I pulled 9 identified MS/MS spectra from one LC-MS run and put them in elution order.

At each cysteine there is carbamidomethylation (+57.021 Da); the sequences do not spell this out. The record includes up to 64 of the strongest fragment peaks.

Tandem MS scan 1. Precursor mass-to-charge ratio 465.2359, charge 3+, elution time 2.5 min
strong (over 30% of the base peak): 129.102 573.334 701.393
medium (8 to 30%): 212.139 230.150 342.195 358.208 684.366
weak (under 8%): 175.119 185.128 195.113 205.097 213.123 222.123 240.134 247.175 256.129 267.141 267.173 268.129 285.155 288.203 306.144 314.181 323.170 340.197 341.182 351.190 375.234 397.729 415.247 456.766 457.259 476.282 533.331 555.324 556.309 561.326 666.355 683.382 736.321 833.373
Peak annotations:
b7++: 358.21
y1: 175.12
y8: 833.37
b3: 351.19
y7: 736.32
b5: 561.33
a5: 533.33
Hits:
- GRHPLPGSDSQSR: 90%
Calculated mass: 1392.6858 Da

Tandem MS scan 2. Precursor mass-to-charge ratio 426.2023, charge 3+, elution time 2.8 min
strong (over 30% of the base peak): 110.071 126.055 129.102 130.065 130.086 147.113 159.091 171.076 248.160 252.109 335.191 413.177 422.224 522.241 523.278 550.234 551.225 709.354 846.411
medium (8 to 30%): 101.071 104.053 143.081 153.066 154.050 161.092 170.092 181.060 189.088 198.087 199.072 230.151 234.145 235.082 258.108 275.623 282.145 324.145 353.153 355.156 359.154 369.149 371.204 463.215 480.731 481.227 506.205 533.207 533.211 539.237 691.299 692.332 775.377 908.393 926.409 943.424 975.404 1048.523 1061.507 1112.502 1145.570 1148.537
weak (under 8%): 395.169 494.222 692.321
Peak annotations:
H immonium: 110.07
W immonium: 159.09
y1-H2O: 129.10
y6: 709.35
y5: 523.28
y1: 147.11
y4: 422.22
y7: 846.41
y1-NH3: 130.09
ST-H2O internal: 171.08
b4-H2O: 413.18
y3: 335.19
y2: 248.16
b5-NH3: 551.23
y9-H2O++: 522.24
b5-H2O: 550.23
NH internal: 252.11
y8-NH3: 943.42
y8++: 480.73
b2-NH3: 199.07
a1: 101.07
y10: 1148.54
y9: 1061.51
b2-H2O: 198.09
y2-H2O: 230.15
HW internal: 324.15
b5-H2O++: 275.62
b6-NH3++: 369.15
ST-CO internal: 161.09
ST internal: 189.09
TNHW internal: 539.24
y6-NH3: 692.32
Hits:
- QSTNHWTSSTK: 99%
Calculated mass: 1275.5844 Da

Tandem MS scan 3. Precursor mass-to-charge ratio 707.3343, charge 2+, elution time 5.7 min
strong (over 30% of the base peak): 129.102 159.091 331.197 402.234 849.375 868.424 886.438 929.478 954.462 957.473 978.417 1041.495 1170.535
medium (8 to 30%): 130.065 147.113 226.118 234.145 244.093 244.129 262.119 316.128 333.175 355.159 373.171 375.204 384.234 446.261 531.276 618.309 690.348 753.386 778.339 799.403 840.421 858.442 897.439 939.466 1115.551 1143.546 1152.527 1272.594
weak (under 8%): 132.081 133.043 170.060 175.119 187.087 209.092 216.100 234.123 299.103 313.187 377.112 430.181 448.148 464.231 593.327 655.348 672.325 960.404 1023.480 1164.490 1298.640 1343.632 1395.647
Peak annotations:
y11: 1041.50
y12: 1170.54
y10: 954.46
b2-H2O: 226.12
b3: 373.17
b2: 244.13
y9: 897.44
y7: 753.39
b3-H2O: 355.16
y8: 840.42
y13: 1298.64
y11-H2O: 1023.48
y1: 175.12
Hits:
- DKESGGSGSSLFSR: 99%
Calculated mass: 1412.6532 Da

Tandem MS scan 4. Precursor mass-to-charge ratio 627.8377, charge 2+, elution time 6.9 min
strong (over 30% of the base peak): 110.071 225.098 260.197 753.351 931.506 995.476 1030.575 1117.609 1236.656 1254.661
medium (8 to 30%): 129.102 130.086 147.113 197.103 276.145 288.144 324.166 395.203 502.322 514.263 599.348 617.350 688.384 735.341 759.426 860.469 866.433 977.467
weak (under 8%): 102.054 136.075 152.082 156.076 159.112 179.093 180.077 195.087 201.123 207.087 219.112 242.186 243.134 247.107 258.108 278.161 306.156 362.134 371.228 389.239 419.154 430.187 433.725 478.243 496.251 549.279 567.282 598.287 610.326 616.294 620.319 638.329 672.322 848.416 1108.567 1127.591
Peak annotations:
H immonium: 110.07
precursor: 1254.66
b2: 225.10
y11: 1117.61
y10: 1030.58
b8: 753.35
y9: 931.51
y2: 260.20
b10: 995.48
y1: 147.11
y4: 502.32
y8: 860.47
y1-H2O: 129.10
b10-H2O: 977.47
b3: 324.17
b9: 866.43
b8-H2O: 735.34
y7: 759.43
b4: 395.20
y1-NH3: 130.09
a2: 197.10
y6: 688.38
y5: 617.35
y3: 389.24
b6: 567.28
LE internal: 243.13
b7: 638.33
b2-H2O: 207.09
y3-H2O: 371.23
E immonium: 102.05
a7: 610.33
b5-H2O: 478.24
y2-H2O: 242.19
b3-H2O: 306.16
b6-H2O: 549.28
b5: 496.25
b7-H2O: 620.32
AAD internal: 258.11
b9++: 433.73
b9-H2O: 848.42
b11: 1108.57
Hits:
- HSVATAADLELK: 99%
Calculated mass: 1253.6616 Da

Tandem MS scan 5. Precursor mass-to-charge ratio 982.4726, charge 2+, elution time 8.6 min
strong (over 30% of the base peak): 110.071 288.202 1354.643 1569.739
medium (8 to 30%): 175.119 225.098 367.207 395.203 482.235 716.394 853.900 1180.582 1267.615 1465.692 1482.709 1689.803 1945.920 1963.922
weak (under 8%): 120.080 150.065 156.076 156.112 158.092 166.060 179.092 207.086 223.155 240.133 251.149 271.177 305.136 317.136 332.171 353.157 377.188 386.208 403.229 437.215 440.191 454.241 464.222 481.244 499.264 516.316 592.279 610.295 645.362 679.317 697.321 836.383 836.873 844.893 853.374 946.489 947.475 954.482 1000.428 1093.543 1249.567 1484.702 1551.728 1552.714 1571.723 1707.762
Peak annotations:
y2: 288.20
H immonium: 110.07
y14: 1569.74
y12: 1354.64
a4: 367.21
b4: 395.20
y11: 1267.62
y1: 175.12
y13: 1482.71
precursor: 1963.92
HS internal: 225.10
y10: 1180.58
y6: 716.39
b5: 482.24
y15++: 853.90
y13-NH3: 1465.69
y9: 1093.54
y8: 946.49
y4: 516.32
b6-H2O: 592.28
b5-H2O: 464.22
IH internal: 251.15
b6: 610.30
y15-H2O++: 844.89
y2-NH3: 271.18
y3: 403.23
b7-H2O: 679.32
a5: 454.24
b7: 697.32
y14-NH3: 1552.71
b9-H2O: 853.37
y5: 645.36
HSQ internal: 353.16
HS-H2O internal: 207.09
b4-H2O: 377.19
HSQS internal: 440.19
y14-H2O: 1551.73
IH-CO internal: 223.16
b3-H2O: 240.13
y1-NH3: 158.09
y3-NH3: 386.21
F immonium: 120.08
Hits:
- GSIHSQSSSFTEAEIDIR: 99%
Calculated mass: 1962.9283 Da

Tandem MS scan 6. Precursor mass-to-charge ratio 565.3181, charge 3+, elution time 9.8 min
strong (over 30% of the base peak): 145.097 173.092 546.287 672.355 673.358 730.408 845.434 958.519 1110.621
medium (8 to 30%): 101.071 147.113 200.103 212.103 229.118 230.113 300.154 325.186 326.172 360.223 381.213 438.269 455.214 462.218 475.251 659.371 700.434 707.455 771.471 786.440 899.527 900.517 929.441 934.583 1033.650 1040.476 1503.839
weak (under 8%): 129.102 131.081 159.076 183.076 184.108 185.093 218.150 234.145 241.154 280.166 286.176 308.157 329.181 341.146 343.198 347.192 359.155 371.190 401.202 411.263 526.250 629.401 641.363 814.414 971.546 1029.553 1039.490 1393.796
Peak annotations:
a2: 145.10
b2: 173.09
y13-H2O: 1503.84
Q immonium: 101.07
y9: 1033.65
y8: 934.58
y1: 147.11
y6: 707.46
y1-H2O: 129.10
y12: 1393.80
Hits:
- TAQSSWVNLPRPLPK: 90%
Calculated mass: 1692.9311 Da

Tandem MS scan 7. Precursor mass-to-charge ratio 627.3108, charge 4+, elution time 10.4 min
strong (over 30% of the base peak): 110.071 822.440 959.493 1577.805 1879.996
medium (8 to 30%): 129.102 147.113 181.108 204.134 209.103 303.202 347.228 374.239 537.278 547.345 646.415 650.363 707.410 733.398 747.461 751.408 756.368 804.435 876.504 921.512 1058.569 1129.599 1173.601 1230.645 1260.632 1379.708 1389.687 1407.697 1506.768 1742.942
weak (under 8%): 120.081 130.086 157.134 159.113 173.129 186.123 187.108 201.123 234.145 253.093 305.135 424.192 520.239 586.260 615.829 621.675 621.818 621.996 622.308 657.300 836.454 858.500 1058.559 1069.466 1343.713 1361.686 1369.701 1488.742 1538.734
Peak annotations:
H immonium: 110.07
y5: 547.35
y7: 747.46
y8: 876.50
y1-H2O: 129.10
y1: 147.11
y6: 646.42
y7++: 374.24
y3: 347.23
y2: 234.15
y1-NH3: 130.09
y8-H2O: 858.50
Hits:
- M[Oxidation]EDTLEHTDKEVSVETVSILSK: 90%
Calculated mass: 2505.2156 Da

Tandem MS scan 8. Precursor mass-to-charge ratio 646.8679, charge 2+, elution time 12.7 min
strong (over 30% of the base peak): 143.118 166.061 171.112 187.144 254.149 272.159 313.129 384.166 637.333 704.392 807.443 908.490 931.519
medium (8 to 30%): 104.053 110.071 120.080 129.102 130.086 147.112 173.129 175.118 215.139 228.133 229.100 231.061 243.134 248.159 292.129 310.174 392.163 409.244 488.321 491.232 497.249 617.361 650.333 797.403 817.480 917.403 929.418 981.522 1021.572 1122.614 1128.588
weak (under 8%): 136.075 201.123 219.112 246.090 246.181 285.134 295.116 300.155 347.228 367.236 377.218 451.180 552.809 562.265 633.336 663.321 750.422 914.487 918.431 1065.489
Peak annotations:
y5: 637.33
y8: 908.49
a2: 143.12
y7: 807.44
b3: 272.16
b2: 171.11
TL-CO internal: 187.14
b3-H2O: 254.15
y10: 1122.61
PMY internal: 392.16
y1: 147.11
TL internal: 215.14
y9: 1021.57
M immonium: 104.05
PMYV internal: 491.23
y3: 409.24
y1-H2O: 129.10
VT-CO internal: 173.13
PM internal: 229.10
y1-NH3: 130.09
VT internal: 201.12
y6: 750.42
y2: 246.18
b4-H2O: 367.24
y10-H2O++: 552.81
Y immonium: 136.08
Hits:
- AVTLTGLPMYVK: 99%
Calculated mass: 1291.7210 Da

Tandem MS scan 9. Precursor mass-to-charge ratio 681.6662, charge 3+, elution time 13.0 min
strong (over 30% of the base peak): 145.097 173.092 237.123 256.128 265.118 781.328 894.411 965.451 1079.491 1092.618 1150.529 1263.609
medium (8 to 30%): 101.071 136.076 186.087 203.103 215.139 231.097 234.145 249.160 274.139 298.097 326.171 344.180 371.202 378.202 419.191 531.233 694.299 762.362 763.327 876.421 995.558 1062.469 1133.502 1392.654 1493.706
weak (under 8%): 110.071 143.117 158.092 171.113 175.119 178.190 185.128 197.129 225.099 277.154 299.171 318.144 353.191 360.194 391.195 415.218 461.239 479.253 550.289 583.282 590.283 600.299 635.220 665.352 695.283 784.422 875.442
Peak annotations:
y6: 781.33
a2: 145.10
y10: 1150.53
y7: 894.41
y9: 1079.49
b2: 173.09
TY-CO internal: 237.12
y8: 965.45
TY internal: 265.12
b3-H2O: 256.13
y11: 1263.61
y4: 531.23
y3: 371.20
TE internal: 231.10
Y immonium: 136.08
ITE internal: 344.18
y13: 1493.71
b3: 274.14
y5: 694.30
b4-H2O: 419.19
YI-CO internal: 249.16
ITE-H2O internal: 326.17
y10-NH3: 1133.50
y15-H2O++: 876.42
y2: 234.15
IT internal: 215.14
TE-CO internal: 203.10
y9-NH3: 1062.47
b7-H2O: 762.36
y12: 1392.65
CH internal: 298.10
AN internal: 186.09
TYI internal: 378.20
IT-H2O internal: 197.13
H immonium: 110.07
TELA internal: 415.22
b8-H2O: 875.44
y3-H2O: 353.19
YI internal: 277.15
LAN internal: 299.17
HS internal: 225.10
AN-CO internal: 158.09
TYI-H2O internal: 360.19
LA internal: 185.13
b5: 550.29
Hits:
- TATYITELANALSYCHSK: 99%
Calculated mass: 2041.9779 Da

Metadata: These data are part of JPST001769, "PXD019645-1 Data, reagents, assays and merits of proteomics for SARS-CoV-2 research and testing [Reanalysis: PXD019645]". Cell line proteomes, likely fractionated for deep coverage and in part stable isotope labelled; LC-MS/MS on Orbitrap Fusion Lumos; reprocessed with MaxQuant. Proteolytic enzyme: trypsin. The instrument in this experiment was Orbitrap Fusion Lumos.